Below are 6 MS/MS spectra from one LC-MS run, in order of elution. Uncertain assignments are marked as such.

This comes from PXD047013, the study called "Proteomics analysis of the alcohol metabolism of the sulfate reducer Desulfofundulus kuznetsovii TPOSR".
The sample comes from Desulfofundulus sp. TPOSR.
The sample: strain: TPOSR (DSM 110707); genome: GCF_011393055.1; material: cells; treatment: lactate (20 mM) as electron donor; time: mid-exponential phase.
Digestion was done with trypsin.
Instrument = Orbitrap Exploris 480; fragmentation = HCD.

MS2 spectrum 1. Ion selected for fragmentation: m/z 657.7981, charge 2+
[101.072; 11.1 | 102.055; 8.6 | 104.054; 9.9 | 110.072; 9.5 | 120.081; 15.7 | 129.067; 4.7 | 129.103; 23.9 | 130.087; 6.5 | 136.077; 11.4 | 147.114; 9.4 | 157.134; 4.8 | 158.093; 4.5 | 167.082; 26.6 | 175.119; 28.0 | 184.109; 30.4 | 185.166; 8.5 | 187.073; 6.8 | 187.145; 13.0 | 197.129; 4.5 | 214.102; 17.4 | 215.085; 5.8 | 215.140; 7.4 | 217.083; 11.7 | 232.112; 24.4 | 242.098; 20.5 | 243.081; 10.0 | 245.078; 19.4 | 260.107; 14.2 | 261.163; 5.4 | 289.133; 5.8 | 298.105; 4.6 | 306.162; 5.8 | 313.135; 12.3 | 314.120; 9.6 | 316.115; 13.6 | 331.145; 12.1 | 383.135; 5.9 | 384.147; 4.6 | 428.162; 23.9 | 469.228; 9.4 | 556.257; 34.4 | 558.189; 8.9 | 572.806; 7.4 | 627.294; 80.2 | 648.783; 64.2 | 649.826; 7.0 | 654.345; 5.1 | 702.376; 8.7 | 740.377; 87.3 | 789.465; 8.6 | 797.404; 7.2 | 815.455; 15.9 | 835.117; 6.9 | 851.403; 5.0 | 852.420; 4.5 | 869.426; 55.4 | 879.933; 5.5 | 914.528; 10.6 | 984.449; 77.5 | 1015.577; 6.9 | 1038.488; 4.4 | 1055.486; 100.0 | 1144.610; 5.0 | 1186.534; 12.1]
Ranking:
1. QMAN(deam)EIASYMR (confidence 99%)
Formula: C54H87N15O19S2; Explained intensity: 66%; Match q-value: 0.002; Order not fixed by the main ion series: none
Annotated peaks:
[101.072; 11.1 a1 | 102.055; 8.6 immonium E | 104.054; 9.9 immonium M | 110.072; 9.5 unknown | 120.081; 15.7 unknown | 129.067; 4.7 unknown | 129.103; 23.9 unknown | 130.087; 6.5 unknown | 136.077; 11.4 immonium Y | 147.114; 9.4 unknown | 157.134; 4.8 unknown | 158.093; 4.5 y1-17 | 167.082; 26.6 unknown | 175.119; 28.0 y1 | 184.109; 30.4 unknown | 185.166; 8.5 unknown | 187.073; 6.8 internal-AN(deam) | 187.145; 13.0 unknown | 197.129; 4.5 unknown | 214.102; 17.4 unknown | 215.085; 5.8 unknown | 215.140; 7.4 unknown | 217.083; 11.7 internal-N(deam)E-28 | 232.112; 24.4 a2 | 242.098; 20.5 b2-18 | 243.081; 10.0 b2-17 | 245.078; 19.4 internal-N(deam)E | 260.107; 14.2 b2 | 261.163; 5.4 unknown | 289.133; 5.8 y2-17 | 298.105; 4.6 internal-AN(deam)E-18 | 306.162; 5.8 y2 | 313.135; 12.3 b3-18 | 314.120; 9.6 b3-17 | 316.115; 13.6 internal-AN(deam)E | 331.145; 12.1 b3 | 383.135; 5.9 unknown | 384.147; 4.6 unknown | 428.162; 23.9 b4-18 | 469.228; 9.4 y3 | 556.257; 34.4 y4 | 558.189; 8.9 b5-17 | 572.806; 7.4 unknown | 627.294; 80.2 y5 | 648.783; 64.2 unknown | 649.826; 7.0 unknown | 654.345; 5.1 unknown | 702.376; 8.7 unknown | 740.377; 87.3 y6 | 789.465; 8.6 unknown | 797.404; 7.2 unknown | 815.455; 15.9 unknown | 835.117; 6.9 unknown | 851.403; 5.0 unknown | 852.420; 4.5 unknown | 869.426; 55.4 y7 | 879.933; 5.5 unknown | 914.528; 10.6 unknown | 984.449; 77.5 y8 | 1015.577; 6.9 unknown | 1038.488; 4.4 unknown | 1055.486; 100.0 y9 | 1144.610; 5.0 unknown | 1186.534; 12.1 y10]

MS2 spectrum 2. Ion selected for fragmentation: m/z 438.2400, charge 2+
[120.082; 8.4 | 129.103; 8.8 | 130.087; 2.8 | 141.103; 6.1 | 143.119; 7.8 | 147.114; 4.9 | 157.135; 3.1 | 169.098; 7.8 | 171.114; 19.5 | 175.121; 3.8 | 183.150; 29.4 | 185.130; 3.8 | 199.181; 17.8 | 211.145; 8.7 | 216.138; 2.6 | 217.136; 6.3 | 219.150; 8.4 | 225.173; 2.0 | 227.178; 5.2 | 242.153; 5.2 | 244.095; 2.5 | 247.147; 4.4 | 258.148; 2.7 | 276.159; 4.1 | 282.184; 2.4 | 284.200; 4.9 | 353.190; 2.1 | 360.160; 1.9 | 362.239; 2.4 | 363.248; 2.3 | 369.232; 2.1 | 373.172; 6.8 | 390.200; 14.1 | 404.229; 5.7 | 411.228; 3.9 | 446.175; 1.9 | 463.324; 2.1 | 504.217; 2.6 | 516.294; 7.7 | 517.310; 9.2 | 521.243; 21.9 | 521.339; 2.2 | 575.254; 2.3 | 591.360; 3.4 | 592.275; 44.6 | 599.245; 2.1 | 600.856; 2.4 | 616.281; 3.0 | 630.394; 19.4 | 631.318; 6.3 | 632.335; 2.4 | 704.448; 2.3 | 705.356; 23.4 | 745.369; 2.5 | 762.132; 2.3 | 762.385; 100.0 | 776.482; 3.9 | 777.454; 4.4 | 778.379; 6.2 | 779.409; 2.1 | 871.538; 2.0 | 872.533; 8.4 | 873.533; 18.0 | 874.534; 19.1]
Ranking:
1. IGLAMNEK (confidence 99%)
Formula: C37H66N10O12S; Explained intensity: 53%; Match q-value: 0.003; Order not fixed by the main ion series: none
Annotated peaks:
[120.082; 8.4 unknown | 129.103; 8.8 y1-18 | 130.087; 2.8 y1-17 | 141.103; 6.1 unknown | 143.119; 7.8 a2 | 147.114; 4.9 y1 | 157.135; 3.1 internal-LA-28 | 169.098; 7.8 unknown | 171.114; 19.5 b2 | 175.121; 3.8 unknown | 183.150; 29.4 unknown | 185.130; 3.8 internal-LA | 199.181; 17.8 unknown | 211.145; 8.7 unknown | 216.138; 2.6 unknown | 217.136; 6.3 unknown | 219.150; 8.4 unknown | 225.173; 2.0 unknown | 227.178; 5.2 unknown | 242.153; 5.2 internal-GLA | 244.095; 2.5 internal-NE | 247.147; 4.4 unknown | 258.148; 2.7 y2-18 | 276.159; 4.1 y2 | 282.184; 2.4 unknown | 284.200; 4.9 b3 | 353.190; 2.1 y6^2+ | 360.160; 1.9 unknown | 362.239; 2.4 unknown | 363.248; 2.3 unknown | 369.232; 2.1 unknown | 373.172; 6.8 y3-17 | 390.200; 14.1 y3 | 404.229; 5.7 unknown | 411.228; 3.9 unknown | 446.175; 1.9 internal-AMNE | 463.324; 2.1 unknown | 504.217; 2.6 y4-17 | 516.294; 7.7 unknown | 517.310; 9.2 unknown | 521.243; 21.9 y4 | 521.339; 2.2 unknown | 575.254; 2.3 y5-17 | 591.360; 3.4 unknown | 592.275; 44.6 y5 | 599.245; 2.1 unknown | 600.856; 2.4 unknown | 616.281; 3.0 unknown | 630.394; 19.4 unknown | 631.318; 6.3 unknown | 632.335; 2.4 unknown | 704.448; 2.3 unknown | 705.356; 23.4 y6 | 745.369; 2.5 y7-17 | 762.132; 2.3 unknown | 762.385; 100.0 y7 | 776.482; 3.9 unknown | 777.454; 4.4 unknown | 778.379; 6.2 unknown | 779.409; 2.1 unknown | 871.538; 2.0 unknown | 872.533; 8.4 unknown | 873.533; 18.0 unknown | 874.534; 19.1 unknown]

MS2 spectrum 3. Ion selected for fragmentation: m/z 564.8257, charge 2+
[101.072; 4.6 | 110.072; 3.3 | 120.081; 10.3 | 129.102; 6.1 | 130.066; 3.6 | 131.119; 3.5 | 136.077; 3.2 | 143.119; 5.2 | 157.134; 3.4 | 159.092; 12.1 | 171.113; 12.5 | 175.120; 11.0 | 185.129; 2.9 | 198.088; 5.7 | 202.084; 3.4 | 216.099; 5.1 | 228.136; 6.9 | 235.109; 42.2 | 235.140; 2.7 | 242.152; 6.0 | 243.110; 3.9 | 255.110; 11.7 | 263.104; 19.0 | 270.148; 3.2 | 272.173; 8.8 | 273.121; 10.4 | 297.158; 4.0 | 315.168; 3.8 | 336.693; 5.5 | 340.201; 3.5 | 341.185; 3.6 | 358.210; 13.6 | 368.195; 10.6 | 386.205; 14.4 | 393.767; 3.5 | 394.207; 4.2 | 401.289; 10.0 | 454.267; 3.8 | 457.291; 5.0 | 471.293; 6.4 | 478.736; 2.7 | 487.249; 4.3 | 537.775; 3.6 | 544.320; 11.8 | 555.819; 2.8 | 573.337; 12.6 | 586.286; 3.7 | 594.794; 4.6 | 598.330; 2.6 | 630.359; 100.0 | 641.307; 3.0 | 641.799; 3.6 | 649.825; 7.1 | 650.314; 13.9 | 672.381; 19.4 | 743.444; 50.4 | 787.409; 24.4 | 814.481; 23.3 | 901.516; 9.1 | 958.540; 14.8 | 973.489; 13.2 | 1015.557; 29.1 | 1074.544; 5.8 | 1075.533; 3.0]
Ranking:
1. LGGSAIGGDLLR (confidence 99%)
Formula: C48H85N15O16; Explained intensity: 55%; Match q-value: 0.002; Order not fixed by the main ion series: G8-D9
Annotated peaks:
[101.072; 4.6 unknown | 110.072; 3.3 unknown | 120.081; 10.3 unknown | 129.102; 6.1 unknown | 130.066; 3.6 unknown | 131.119; 3.5 unknown | 136.077; 3.2 unknown | 143.119; 5.2 a2 | 157.134; 3.4 internal-AI-28 | 159.092; 12.1 unknown | 171.113; 12.5 b2 | 175.120; 11.0 y1 | 185.129; 2.9 internal-AI | 198.088; 5.7 internal-GSA-18 | 202.084; 3.4 internal-GGS | 216.099; 5.1 internal-GSA | 228.136; 6.9 b3 | 235.109; 42.2 unknown | 235.140; 2.7 unknown | 242.152; 6.0 internal-AIG | 243.110; 3.9 unknown | 255.110; 11.7 unknown | 263.104; 19.0 unknown | 270.148; 3.2 unknown | 272.173; 8.8 unknown | 273.121; 10.4 internal-GGSA | 297.158; 4.0 b4-18 | 315.168; 3.8 b4 | 336.693; 5.5 unknown | 340.201; 3.5 unknown | 341.185; 3.6 unknown | 358.210; 13.6 a5 | 368.195; 10.6 b5-18 | 386.205; 14.4 b5 | 393.767; 3.5 unknown | 394.207; 4.2 unknown | 401.289; 10.0 y3 | 454.267; 3.8 unknown | 457.291; 5.0 unknown | 471.293; 6.4 unknown | 478.736; 2.7 unknown | 487.249; 4.3 unknown | 537.775; 3.6 unknown | 544.320; 11.8 unknown | 555.819; 2.8 p-18^2+ | 573.337; 12.6 y5 | 586.286; 3.7 unknown | 594.794; 4.6 unknown | 598.330; 2.6 unknown | 630.359; 100.0 y6 | 641.307; 3.0 unknown | 641.799; 3.6 unknown | 649.825; 7.1 unknown | 650.314; 13.9 unknown | 672.381; 19.4 unknown | 743.444; 50.4 y7 | 787.409; 24.4 unknown | 814.481; 23.3 y8 | 901.516; 9.1 y9 | 958.540; 14.8 y10 | 973.489; 13.2 unknown | 1015.557; 29.1 y11 | 1074.544; 5.8 unknown | 1075.533; 3.0 unknown]

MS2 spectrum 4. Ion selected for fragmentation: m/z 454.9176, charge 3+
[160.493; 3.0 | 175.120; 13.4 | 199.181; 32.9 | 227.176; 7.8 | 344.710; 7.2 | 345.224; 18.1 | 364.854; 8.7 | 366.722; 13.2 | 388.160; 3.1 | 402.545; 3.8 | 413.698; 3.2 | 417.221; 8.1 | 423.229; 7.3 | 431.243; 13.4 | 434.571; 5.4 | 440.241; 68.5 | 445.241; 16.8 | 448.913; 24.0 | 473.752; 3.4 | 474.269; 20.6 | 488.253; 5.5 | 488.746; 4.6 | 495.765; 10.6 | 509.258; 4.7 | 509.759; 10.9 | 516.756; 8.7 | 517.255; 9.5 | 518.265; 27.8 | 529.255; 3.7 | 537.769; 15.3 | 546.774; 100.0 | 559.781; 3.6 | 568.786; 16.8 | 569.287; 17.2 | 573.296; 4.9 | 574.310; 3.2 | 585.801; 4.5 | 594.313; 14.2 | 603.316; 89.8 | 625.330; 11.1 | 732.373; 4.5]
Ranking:
1. LITPIAIEEGLR with a calcium ion in place of two protons (+37.947 Da) (unlocalised) (confidence 90%)
Annotated peaks:
[160.493; 3.0 unknown | 175.120; 13.4 y1 | 199.181; 32.9 a2 | 227.176; 7.8 b2 | 344.710; 7.2 unknown | 345.224; 18.1 y3 | 364.854; 8.7 unknown | 366.722; 13.2 unknown | 388.160; 3.1 unknown | 402.545; 3.8 unknown | 413.698; 3.2 unknown | 417.221; 8.1 y11^3+ | 423.229; 7.3 unknown | 431.243; 13.4 unknown | 434.571; 5.4 unknown | 440.241; 68.5 unknown | 445.241; 16.8 unknown | 448.913; 24.0 p-18^3+ | 473.752; 3.4 unknown | 474.269; 20.6 y4 | 488.253; 5.5 unknown | 488.746; 4.6 unknown | 495.765; 10.6 unknown | 509.258; 4.7 y9-18^2+ | 509.759; 10.9 unknown | 516.756; 8.7 unknown | 517.255; 9.5 unknown | 518.265; 27.8 y9^2+ | 529.255; 3.7 unknown | 537.769; 15.3 unknown | 546.774; 100.0 unknown | 559.781; 3.6 y10-18^2+ | 568.786; 16.8 y10^2+ | 569.287; 17.2 y10^2+ isotope | 573.296; 4.9 unknown | 574.310; 3.2 unknown | 585.801; 4.5 unknown | 594.313; 14.2 unknown | 603.316; 89.8 unknown | 625.330; 11.1 y11^2+ | 732.373; 4.5 unknown]

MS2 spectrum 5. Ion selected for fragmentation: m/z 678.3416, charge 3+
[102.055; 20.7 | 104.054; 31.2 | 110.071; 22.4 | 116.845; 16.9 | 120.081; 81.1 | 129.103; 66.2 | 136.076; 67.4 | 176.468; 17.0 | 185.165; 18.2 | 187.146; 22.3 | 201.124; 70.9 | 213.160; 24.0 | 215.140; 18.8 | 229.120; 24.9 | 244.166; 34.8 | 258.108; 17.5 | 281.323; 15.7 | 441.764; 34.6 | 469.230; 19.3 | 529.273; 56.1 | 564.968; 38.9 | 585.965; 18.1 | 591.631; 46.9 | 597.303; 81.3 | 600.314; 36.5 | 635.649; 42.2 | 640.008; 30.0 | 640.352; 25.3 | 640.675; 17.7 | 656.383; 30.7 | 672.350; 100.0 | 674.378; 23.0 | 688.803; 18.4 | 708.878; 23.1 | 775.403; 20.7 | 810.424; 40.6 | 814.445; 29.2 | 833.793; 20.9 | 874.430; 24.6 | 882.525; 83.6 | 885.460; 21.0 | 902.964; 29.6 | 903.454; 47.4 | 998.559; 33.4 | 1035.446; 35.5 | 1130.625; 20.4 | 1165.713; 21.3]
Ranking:
1. DLGEAMPGLEIATIAPEQR and a sodium ion in place of a proton (+21.982 Da), position not fixed by the fragments (confidence 40%)
2. another sequence or form (confidence 60%)
Annotated peaks:
[102.055; 20.7 immonium E | 104.054; 31.2 immonium M | 110.071; 22.4 unknown | 116.845; 16.9 unknown | 120.081; 81.1 unknown | 129.103; 66.2 unknown | 136.076; 67.4 unknown | 176.468; 17.0 unknown | 185.165; 18.2 unknown | 187.146; 22.3 unknown | 201.124; 70.9 a2 | 213.160; 24.0 unknown | 215.140; 18.8 unknown | 229.120; 24.9 b2 | 244.166; 34.8 unknown | 258.108; 17.5 internal-GEA | 281.323; 15.7 unknown | 441.764; 34.6 unknown | 469.230; 19.3 unknown | 529.273; 56.1 y4 | 564.968; 38.9 unknown | 585.965; 18.1 unknown | 591.631; 46.9 unknown | 597.303; 81.3 unknown | 600.314; 36.5 y5 | 635.649; 42.2 unknown | 640.008; 30.0 unknown | 640.352; 25.3 unknown | 640.675; 17.7 unknown | 656.383; 30.7 unknown | 672.350; 100.0 unknown | 674.378; 23.0 unknown | 688.803; 18.4 unknown | 708.878; 23.1 y13^2+ | 775.403; 20.7 unknown | 810.424; 40.6 unknown | 814.445; 29.2 y7 | 833.793; 20.9 unknown | 874.430; 24.6 y16^2+ | 882.525; 83.6 unknown | 885.460; 21.0 unknown | 902.964; 29.6 y17^2+ | 903.454; 47.4 unknown | 998.559; 33.4 y9 | 1035.446; 35.5 b10 | 1130.625; 20.4 unknown | 1165.713; 21.3 unknown]

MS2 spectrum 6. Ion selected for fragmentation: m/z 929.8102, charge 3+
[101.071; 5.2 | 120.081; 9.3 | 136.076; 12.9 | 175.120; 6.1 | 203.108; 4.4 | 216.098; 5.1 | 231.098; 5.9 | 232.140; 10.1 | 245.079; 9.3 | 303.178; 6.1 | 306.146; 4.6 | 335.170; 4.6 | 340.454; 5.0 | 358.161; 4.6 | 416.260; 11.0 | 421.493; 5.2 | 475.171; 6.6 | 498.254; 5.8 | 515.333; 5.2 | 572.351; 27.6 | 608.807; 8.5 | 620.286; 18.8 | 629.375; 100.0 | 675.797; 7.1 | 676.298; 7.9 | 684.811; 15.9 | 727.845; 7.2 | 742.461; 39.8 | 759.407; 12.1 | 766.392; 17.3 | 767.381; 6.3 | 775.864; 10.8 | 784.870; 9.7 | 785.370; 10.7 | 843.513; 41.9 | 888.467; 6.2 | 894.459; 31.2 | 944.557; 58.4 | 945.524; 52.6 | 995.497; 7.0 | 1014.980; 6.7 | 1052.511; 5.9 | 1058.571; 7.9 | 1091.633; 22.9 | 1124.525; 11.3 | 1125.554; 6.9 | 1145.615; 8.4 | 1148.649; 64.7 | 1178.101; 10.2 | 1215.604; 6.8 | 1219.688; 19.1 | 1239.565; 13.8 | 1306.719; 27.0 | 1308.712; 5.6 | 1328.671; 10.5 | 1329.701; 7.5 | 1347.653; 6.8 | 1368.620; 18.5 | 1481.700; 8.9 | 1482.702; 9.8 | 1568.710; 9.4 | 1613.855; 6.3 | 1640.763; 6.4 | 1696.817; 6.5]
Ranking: none found